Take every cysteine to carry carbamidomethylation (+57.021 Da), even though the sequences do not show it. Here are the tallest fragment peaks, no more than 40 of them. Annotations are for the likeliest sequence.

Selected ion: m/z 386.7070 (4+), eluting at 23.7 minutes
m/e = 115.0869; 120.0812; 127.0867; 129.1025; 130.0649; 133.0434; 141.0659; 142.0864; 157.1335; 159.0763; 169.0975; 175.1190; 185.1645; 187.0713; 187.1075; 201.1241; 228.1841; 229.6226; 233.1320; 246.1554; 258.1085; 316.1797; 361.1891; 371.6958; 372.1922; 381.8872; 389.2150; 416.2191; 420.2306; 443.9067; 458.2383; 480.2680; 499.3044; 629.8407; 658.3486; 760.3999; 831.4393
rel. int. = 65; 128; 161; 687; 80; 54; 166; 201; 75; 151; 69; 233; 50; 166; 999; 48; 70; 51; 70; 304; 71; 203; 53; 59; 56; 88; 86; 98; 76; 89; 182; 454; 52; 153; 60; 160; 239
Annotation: 159.0763 (internal AD-CO), 175.1190 (y1), 187.0713 (internal AD), 187.1075 (a2), 258.1085 (internal ADA), 316.1797 (y6(2+)), 371.6958 (y7-H2O(2+)), 372.1922 (y3-NH3), 381.8872 (y11(3+)), 389.2150 (y3), 416.2191 (y8(2+)), 420.2306 (y12(3+)), 443.9067 (y13(3+)), 480.2680 (y9(2+)), 499.3044 (y4-H2O), 629.8407 (y12(2+)), 760.3999 (y7), 831.4393 (y8)
Candidates:
1) DVADAIKAEGGKVDR	99%
Mods: none
Formula: C64H110N20O24
Monoisotopic mass: 1542.8002 Da
Precursor error: -0.8 ppm
Intensity explained: 57%
Bonds covered: 9 of 14
Residues whose order the peaks leave open: D1-V2, A5-I6, G10-K12, V13-D14

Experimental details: Species sampled: Caulobacter vibrioides. Recorded for this sample: strain: NA1000 derivative; material: cells; extract: anti-FLAG co-immunoprecipitation after formaldehyde crosslinking. Proteins were digested with trypsin. Recorded with HCD fragmentation (instrument: Q Exactive Plus).